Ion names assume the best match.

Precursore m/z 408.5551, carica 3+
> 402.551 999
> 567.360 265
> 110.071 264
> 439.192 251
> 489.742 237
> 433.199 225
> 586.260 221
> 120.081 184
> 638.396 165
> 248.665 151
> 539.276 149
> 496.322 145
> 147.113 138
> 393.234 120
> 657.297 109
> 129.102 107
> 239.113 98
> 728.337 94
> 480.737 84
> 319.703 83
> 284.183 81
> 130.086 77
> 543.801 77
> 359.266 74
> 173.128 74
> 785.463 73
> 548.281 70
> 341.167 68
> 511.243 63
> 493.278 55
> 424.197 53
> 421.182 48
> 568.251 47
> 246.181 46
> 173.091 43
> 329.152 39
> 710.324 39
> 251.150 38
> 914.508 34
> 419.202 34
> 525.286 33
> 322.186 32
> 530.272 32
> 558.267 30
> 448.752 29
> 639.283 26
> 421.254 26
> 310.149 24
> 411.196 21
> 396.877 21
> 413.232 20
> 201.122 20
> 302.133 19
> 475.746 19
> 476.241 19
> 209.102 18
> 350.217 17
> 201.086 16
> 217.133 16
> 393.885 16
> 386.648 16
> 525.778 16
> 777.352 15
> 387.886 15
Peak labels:
  147.113 y_1+
  246.181 y_2+
  359.266 y_3+
  496.322 y_4+
  248.665 y_4++
  567.360 y_5+
  284.183 y_5++
  638.396 y_6+
  319.703 y_6++
  785.463 y_7+
  393.234 y_7++
  914.508 y_8+
  493.278 y_9++
  543.801 y_10++
  239.113 b_2+
  310.149 b_3+
  439.192 b_4+
  586.260 b_5+
  657.297 b_6+
  329.152 b_6++
  728.337 b_7+
  433.199 b_8++
  489.742 b_9++
  539.276 b_10++
  129.102 y_1-H2O+
  130.086 y_1-NH3+
  448.752 y_8-H2O++
  421.182 b_4-H2O+
  568.251 b_5-H2O+
  639.283 b_6-H2O+
  710.324 b_7-H2O+
  424.197 b_8-H2O++
  480.737 b_9-H2O++
  530.272 b_10-H2O++
  411.196 a_4+
  558.267 a_5+
  402.551 prec-H2O+++
  173.091 int(TA)
  201.086 int(AE)
  209.102 int(AH)
  251.150 int(HL)
  302.133 int(TAE)
  322.186 int(AHL)
  350.217 int(HLV)
  421.254 int(AHLV)
  110.071 immonium H
  120.081 immonium F
Peptide call: HTAEFAAHLVK
Confidence: secure, 99%
Calculated monoisotopic mass: 1222.6459 Da
Mass error: -1.9 ppm
Matched intensity: 91%
Bonds covered: 10 of 10
Observed mass: 1222.643 Da
Residues whose order the peaks leave open: none

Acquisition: Sample conditions: run type: standard. Fragmentation technique: HCD. Origin: chemical peptide synthesis.